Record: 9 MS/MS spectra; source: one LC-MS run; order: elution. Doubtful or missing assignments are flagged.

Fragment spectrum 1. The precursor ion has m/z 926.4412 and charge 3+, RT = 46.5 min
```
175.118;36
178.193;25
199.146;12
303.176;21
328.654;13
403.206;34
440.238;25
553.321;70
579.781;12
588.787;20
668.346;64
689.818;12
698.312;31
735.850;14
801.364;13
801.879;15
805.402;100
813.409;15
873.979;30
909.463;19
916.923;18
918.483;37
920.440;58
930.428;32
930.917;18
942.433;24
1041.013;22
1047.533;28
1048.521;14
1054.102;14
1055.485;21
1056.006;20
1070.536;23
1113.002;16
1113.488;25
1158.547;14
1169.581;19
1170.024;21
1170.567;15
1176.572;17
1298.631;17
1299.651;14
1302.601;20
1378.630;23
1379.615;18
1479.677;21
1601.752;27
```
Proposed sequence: [Glu->pyro-Glu]-EDDSIRPFKVETSDEEIHDLHQR
Estimated probability: 0.75
Labelled peaks:
805.402: y6
553.321: y4
668.346: y5
920.440: parent-H2O^3
918.483: y7
175.118: y1
403.206: y6^2
930.428: b16^2
698.312: b6
1047.533: y8
1601.752: b14
440.238: y3
942.433: b8
1070.536: b9
1378.630: y11
1055.485: b18^2
1479.677: y12
303.176: y2
588.787: y9^2
1169.581: b10
1176.572: y9
1298.631: b11
1113.002: b19^2
1158.547: y9-H2O
801.364: b14^2
689.818: y11^2
579.781: y9-H2O^2

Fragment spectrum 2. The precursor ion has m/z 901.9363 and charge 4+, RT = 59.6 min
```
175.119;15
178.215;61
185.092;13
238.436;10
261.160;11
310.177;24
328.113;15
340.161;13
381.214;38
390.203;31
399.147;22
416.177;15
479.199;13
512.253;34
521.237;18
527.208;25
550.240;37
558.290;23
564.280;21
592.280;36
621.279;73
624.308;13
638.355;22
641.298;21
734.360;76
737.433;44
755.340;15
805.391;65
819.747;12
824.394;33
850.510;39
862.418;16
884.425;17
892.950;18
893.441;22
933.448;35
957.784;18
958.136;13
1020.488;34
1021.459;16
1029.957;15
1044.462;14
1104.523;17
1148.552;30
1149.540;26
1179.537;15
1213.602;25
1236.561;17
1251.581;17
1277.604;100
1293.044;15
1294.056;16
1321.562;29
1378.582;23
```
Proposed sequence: KNNPAIVIIGNN[Deamidated]GQIHYDHQNDGASQALASC[Carbamidomethyl]QR
Estimated probability: 0.45
Also possible: KNNPAIVIIGNNGQIHYDHQN[Deamidated]DGASQALASC[Carbamidomethyl]QR (0.25); KNNPAIVIIGN[Deamidated]NGQIHYDHQNDGASQALASC[Carbamidomethyl]QR (0.10)
Labelled peaks, taking the likeliest candidate:
734.360: y6
621.279: y5
805.391: y7
737.433: b7
850.510: b8
550.240: y4
933.448: y8
1020.488: y9
1148.552: y11
1321.562: y24^2
638.355: b6
957.784: b27^3
862.418: b24^3
1293.044: y23^2
175.119: y1
340.161: b3-NH3
819.747: b22^3

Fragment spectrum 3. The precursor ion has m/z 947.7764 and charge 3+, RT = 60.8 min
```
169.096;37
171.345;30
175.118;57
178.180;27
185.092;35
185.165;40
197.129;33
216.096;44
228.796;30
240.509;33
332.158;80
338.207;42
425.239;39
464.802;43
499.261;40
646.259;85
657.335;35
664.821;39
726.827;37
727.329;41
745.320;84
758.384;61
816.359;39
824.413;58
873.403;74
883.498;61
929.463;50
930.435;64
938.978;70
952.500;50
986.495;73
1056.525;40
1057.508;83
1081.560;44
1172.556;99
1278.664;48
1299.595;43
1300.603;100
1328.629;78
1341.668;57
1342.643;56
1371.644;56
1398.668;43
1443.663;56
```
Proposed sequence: YSVLQQHAEAN[Deamidated]GVDGVDALDTASHTNK
Estimated probability: 0.75
Also possible: YSVLQQ[Deamidated]HAEANGVDGVDALDTASHTNK (0.05); YSVLQ[Deamidated]QHAEANGVDGVDALDTASHTNK (0.05)
Labelled peaks, taking the likeliest candidate:
1172.556: y11
1057.508: y10
332.158: b3-H2O
1328.629: y13
873.403: y8
986.495: y9
758.384: y7
1443.663: y14
1299.595: b12
1398.668: b13
1056.525: b9
499.261: y4
664.821: y13^2
657.335: y6

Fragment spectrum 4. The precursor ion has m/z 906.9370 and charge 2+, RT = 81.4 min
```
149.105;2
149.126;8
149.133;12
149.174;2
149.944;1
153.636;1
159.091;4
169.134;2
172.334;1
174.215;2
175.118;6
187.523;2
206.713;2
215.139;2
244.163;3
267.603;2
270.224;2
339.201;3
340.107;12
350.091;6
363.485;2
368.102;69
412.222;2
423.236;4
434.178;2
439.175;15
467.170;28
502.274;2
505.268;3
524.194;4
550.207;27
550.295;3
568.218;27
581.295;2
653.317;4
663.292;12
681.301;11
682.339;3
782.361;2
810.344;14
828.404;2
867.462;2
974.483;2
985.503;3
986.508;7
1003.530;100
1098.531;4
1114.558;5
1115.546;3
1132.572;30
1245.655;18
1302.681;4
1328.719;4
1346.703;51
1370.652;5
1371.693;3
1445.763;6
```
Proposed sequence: C[Pyro-carbamidomethyl]SHVTLEPGANQITFR
Estimated probability: 0.40
Labelled peaks:
1003.530: y9
368.102: b3
1346.703: y12
1132.572: y10
467.170: b4
550.207: b5-H2O
568.218: b5
1245.655: y11
439.175: a4
810.344: b7
340.107: a3
663.292: b6-H2O
681.301: b6
986.508: y9-NH3
350.091: b3-H2O
1445.763: y13
175.118: y1
1114.558: y10-H2O
423.236: y3
1115.546: y10-NH3
215.139: internal TL

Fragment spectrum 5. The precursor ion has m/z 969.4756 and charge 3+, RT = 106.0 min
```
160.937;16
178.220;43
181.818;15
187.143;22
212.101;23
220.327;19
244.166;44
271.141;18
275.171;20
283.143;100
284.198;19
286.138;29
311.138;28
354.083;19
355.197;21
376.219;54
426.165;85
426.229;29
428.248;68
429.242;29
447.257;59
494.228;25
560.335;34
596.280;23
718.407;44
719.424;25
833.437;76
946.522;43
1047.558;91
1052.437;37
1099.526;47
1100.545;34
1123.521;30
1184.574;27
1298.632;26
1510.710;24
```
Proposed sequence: YFDLGLPNRD[Dehydrated]QTDDQVTIDSALATQK
Estimated probability: 0.25
Also possible: YFDLGLPNRDQTD[Dehydrated]DQVTIDSALATQK (0.25); YFDLGLPNRDQTDD[Dehydrated]QVTIDSALATQK (0.25); YFDLGLPNRDQT[Dehydrated]DDQVTIDSALATQK (0.10)
Labelled peaks, taking the likeliest candidate:
283.143: a2
1047.558: y10
426.165: b3
833.437: y8
447.257: y4
376.219: y3
1099.526: y20^2
718.407: y7
946.522: y9
560.335: y5
286.138: internal DLG
429.242: y4-H2O
311.138: b2
1184.574: y22^2
1298.632: y24^2
596.280: b5
212.101: internal PN
275.171: y2
284.198: internal LGL

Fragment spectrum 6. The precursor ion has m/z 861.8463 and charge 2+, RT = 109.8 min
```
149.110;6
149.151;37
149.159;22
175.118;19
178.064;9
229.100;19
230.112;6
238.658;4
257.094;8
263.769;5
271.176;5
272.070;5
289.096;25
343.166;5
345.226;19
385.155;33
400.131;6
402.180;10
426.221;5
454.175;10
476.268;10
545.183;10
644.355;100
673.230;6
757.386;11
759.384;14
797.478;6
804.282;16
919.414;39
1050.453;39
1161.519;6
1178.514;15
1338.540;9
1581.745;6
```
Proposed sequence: C[Pyro-carbamidomethyl]LQC[Carbamidomethyl]QMC[Carbamidomethyl]DPAMGLR
Estimated probability: 0.75
Labelled peaks:
644.355: y6
919.414: y8
1050.453: y9
385.155: b3
289.096: internal QC[Carbamidomethyl]
345.226: y3
229.100: a2
175.118: y1
804.282: b6
1178.514: y10
759.384: y7
476.268: y4
402.180: internal LQC[Carbamidomethyl]
545.183: b4
1338.540: y11
257.094: b2
271.176: y2-NH3

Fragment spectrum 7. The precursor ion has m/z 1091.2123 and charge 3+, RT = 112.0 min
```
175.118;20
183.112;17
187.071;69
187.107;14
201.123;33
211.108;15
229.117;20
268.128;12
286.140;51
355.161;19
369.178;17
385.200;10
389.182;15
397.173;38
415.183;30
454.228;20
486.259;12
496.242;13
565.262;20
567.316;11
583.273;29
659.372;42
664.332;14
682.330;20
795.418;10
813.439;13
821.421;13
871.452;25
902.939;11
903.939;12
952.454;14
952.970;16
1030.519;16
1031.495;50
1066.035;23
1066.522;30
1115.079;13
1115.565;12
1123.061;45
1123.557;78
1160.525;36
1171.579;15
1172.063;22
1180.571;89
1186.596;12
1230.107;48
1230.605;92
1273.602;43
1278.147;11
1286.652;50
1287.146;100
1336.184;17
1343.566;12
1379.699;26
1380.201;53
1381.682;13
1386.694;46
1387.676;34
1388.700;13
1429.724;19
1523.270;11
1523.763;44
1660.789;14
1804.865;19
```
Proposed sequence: EVGEVSVLVN[Deamidated]NAGVVSGHHLLEC[Carbamidomethyl]PDELIER
Estimated probability: 0.75
Also possible: EVGEVSVLVNN[Deamidated]AGVVSGHHLLEC[Carbamidomethyl]PDELIER (0.20)
Labelled peaks, taking the likeliest candidate:
1287.146: y23^2 iso1
1230.605: y22^2 iso1
1180.571: y21^2
1123.557: b11-H2O
187.071: internal GE
1380.201: y25^2 iso1
286.140: b3
1031.495: y8
1286.652: y23^2
1230.107: y22^2
1386.694: y11
1123.061: y20^2
1523.763: y12
1273.602: y10
659.372: y5
397.173: b4-H2O
1160.525: y9
201.123: a2
415.183: b4
583.273: b6-H2O
1379.699: y25^2
871.452: y7
1066.035: y19^2
1172.063: y21-NH3^2
229.117: b2
175.118: y1
1804.865: y15
1336.184: y24^2
1030.519: y18^2
211.108: b2-H2O
1171.579: y21-H2O^2
187.107: internal VS
1660.789: y13
496.242: b5-H2O
813.439: b8
268.128: b3-H2O
1278.147: y23-NH3^2
902.939: y15^2
795.418: b8-H2O

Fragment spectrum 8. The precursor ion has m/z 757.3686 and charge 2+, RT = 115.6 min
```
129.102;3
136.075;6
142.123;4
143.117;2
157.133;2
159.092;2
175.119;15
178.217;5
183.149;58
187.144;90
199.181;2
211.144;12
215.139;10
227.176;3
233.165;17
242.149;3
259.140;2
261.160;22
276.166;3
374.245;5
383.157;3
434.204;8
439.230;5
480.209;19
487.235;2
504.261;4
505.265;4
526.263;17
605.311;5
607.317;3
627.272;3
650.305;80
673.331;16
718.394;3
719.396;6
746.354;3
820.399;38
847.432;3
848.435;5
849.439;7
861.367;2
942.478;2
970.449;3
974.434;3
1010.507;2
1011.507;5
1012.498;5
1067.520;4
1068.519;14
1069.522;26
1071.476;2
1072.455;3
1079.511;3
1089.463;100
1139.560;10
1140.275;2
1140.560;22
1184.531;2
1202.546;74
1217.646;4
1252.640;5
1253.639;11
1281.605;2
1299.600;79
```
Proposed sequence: TIPID[Dehydrated]GDFFSYTR
Estimated probability: 0.75
Also possible: TIPIDGD[Dehydrated]FFSYTR (0.10)
Labelled peaks, taking the likeliest candidate:
1089.463: y9
187.144: a2
650.305: y11^2
1299.600: y11
1202.546: y10
183.149: internal IP-CO
820.399: y6
480.209: internal PID[Dehydrated]GD
526.263: y4
673.331: y5
175.119: y1
211.144: internal IP
215.139: b2
136.075: Y immonium
439.230: y3
974.434: y8-H2O
276.166: y2
383.157: internal ID[Dehydrated]GD
259.140: y2-NH3
1184.531: y10-H2O

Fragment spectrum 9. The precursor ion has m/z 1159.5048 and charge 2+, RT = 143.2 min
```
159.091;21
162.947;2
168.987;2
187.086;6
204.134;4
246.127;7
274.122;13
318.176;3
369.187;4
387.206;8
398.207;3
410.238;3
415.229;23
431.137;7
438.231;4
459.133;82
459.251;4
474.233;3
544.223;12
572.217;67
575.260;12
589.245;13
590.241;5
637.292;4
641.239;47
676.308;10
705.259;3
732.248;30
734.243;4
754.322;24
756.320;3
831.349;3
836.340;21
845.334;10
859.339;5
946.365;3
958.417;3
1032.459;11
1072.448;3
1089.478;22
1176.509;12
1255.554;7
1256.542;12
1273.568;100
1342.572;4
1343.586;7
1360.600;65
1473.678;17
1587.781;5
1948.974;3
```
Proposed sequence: C[Pyro-carbamidomethyl]EWLC[Carbamidomethyl]LLSPSGPVC[Carbamidomethyl]TC[Carbamidomethyl]PNGK
Estimated probability: 0.70
Labelled peaks:
1273.568: y12
459.133: b3
572.217: b4
1360.600: y13
732.248: b5
415.229: y4
1089.478: y10
836.340: y7
159.091: W immonium
1473.678: y14
589.245: internal EWLC[Carbamidomethyl]
274.122: internal LC[Carbamidomethyl]
575.260: y5
1176.509: y11
544.223: a4
1256.542: y12-NH3
1032.459: y9
845.334: b6
676.308: y6
387.206: internal LC[Carbamidomethyl]L
1255.554: y12-H2O
246.127: internal LC[Carbamidomethyl]-CO
431.137: a3
637.292: y12^2
204.134: y2
1342.572: y13-H2O
438.231: internal PSGPV
318.176: y3
1072.448: y10-NH3
958.417: b7
398.207: y4-NH3

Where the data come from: Sample from Homo sapiens. Sample details: material: retinal pigment epithelium, organelle-enriched fraction; clinical group: no AMD (Minnesota Grading System stage 1). Enzyme: trypsin. Instrument of acquisition: Orbitrap Fusion Lumos.